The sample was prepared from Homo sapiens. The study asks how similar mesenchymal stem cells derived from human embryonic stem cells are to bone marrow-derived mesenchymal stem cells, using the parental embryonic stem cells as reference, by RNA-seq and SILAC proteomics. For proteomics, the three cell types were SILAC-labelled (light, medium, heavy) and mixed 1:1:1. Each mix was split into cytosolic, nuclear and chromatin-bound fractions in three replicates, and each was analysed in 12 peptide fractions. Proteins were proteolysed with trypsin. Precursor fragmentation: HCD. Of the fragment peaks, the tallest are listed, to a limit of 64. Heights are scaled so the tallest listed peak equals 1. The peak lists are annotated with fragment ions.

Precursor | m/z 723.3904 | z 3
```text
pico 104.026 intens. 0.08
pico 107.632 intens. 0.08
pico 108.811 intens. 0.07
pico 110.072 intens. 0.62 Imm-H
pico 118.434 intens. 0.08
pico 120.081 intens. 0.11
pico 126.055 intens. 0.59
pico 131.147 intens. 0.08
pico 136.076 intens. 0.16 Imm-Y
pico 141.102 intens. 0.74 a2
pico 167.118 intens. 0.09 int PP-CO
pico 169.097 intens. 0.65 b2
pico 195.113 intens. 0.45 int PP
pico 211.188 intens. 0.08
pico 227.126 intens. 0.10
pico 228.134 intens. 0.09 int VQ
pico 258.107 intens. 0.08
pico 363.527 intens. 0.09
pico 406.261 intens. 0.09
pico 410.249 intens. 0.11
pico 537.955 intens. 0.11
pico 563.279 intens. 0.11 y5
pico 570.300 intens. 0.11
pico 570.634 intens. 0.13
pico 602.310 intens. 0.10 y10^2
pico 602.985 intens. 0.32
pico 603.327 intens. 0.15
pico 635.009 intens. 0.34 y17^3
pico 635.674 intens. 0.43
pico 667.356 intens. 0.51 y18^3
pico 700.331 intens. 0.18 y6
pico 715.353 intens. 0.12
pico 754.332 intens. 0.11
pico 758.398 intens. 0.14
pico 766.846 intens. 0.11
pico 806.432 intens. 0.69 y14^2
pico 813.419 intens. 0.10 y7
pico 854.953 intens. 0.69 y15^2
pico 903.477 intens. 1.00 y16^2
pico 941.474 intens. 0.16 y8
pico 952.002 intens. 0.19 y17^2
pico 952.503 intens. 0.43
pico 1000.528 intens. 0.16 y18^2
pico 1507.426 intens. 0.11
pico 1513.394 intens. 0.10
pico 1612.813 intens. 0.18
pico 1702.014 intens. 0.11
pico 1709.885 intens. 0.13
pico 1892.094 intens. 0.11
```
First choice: APPPPPPPTLYVQLHGETTR (confidence 99%)
Elemental formula: C100H154N26O28; Calculated mass: 2167.1426 Da; Backbone bonds with an ion: 10 of 19; Source protein: PH domain leucine-rich repeat-containing protein phosphatase 1 (PHLPP1, O60346); Location: 462-481; Organism: Homo sapiens